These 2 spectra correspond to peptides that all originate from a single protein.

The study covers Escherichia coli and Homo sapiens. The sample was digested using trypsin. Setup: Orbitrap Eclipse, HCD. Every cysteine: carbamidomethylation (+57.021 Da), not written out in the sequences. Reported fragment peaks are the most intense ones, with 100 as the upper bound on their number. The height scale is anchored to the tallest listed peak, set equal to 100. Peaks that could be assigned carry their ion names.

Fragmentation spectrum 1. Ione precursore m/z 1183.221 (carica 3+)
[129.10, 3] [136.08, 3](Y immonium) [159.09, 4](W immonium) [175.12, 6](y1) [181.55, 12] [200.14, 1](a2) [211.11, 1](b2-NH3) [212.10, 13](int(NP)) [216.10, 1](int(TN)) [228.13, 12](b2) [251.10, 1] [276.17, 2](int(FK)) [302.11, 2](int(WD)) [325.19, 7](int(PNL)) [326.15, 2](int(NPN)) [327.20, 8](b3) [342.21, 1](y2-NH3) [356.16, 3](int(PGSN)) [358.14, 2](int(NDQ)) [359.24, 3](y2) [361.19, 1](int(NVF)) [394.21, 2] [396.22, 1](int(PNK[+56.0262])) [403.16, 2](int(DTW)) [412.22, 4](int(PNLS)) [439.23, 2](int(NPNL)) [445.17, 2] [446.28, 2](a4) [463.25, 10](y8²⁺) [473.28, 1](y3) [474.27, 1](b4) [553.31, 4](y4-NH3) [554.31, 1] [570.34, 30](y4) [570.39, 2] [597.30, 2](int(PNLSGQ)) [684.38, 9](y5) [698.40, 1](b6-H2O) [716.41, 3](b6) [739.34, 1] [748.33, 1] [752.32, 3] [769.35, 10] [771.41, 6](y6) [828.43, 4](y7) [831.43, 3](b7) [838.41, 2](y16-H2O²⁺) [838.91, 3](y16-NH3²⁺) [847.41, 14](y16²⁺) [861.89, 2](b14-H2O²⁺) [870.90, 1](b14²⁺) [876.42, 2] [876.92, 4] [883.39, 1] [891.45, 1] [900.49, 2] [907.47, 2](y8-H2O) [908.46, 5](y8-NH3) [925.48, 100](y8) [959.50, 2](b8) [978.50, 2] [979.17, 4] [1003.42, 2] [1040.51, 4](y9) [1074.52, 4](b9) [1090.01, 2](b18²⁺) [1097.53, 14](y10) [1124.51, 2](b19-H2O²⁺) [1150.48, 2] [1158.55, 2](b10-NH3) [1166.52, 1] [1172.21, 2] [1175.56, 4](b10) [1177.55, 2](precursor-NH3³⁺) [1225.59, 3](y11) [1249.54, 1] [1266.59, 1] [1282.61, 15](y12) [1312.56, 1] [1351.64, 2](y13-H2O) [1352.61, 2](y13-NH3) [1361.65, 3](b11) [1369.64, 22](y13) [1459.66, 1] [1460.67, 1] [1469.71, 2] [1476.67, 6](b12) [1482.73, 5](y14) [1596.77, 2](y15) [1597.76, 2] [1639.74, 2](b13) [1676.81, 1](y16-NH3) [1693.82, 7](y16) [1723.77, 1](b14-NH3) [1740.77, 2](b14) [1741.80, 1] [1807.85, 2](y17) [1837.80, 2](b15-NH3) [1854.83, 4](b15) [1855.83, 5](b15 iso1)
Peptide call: LNVFKNDQDTWDYTNPNLSGQGDPGSNPNK[+56.0262]R (confidence 90%)

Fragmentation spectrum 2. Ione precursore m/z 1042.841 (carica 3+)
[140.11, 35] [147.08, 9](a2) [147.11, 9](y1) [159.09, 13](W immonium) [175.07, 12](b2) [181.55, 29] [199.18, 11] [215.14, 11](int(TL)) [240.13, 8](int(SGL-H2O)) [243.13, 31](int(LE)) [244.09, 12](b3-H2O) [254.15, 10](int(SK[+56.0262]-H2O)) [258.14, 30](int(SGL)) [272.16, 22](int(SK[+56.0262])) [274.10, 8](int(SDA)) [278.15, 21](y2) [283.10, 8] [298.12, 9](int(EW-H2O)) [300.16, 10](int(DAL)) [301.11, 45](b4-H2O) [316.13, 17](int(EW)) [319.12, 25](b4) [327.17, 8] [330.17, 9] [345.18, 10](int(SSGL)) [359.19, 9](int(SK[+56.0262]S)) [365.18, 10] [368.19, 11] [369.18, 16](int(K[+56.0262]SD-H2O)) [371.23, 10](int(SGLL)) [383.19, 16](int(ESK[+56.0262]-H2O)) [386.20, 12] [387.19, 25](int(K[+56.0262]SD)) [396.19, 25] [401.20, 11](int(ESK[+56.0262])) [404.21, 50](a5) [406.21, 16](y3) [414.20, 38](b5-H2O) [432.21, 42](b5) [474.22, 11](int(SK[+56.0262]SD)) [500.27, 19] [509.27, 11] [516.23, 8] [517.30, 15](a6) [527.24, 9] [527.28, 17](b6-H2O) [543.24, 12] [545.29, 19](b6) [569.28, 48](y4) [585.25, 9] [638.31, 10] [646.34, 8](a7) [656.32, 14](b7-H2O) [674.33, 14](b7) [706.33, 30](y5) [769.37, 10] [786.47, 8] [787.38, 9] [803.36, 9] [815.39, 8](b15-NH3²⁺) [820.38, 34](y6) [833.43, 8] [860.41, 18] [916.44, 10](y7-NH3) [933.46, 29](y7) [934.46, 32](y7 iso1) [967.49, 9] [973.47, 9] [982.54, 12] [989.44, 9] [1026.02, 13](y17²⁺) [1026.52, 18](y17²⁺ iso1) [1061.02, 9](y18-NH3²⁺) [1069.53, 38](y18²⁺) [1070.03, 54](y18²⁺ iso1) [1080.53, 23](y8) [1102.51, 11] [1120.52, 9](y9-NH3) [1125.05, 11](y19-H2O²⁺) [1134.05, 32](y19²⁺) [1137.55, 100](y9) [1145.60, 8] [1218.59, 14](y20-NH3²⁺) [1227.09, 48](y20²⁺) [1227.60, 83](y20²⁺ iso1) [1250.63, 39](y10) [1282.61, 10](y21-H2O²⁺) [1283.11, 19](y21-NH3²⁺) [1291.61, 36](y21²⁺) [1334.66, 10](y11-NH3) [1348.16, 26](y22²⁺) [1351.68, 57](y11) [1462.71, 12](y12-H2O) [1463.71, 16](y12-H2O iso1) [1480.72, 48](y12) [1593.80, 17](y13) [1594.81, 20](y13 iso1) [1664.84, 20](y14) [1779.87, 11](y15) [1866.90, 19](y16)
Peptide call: SSSGLLEWESK[+56.0262]SDALETLGFLNHYQMK (confidence 90%)

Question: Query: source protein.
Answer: Heterogeneous nuclear ribonucleoprotein L (HNRNPL, P14866, Homo sapiens).

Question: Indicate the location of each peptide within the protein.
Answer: LNVFKNDQDTWDYTNPNLSGQGDPGSNPNKR (273-303), SSSGLLEWESKSDALETLGFLNHYQMK (542-568).

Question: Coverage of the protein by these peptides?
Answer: 58 of 589 amino acid residues (10%).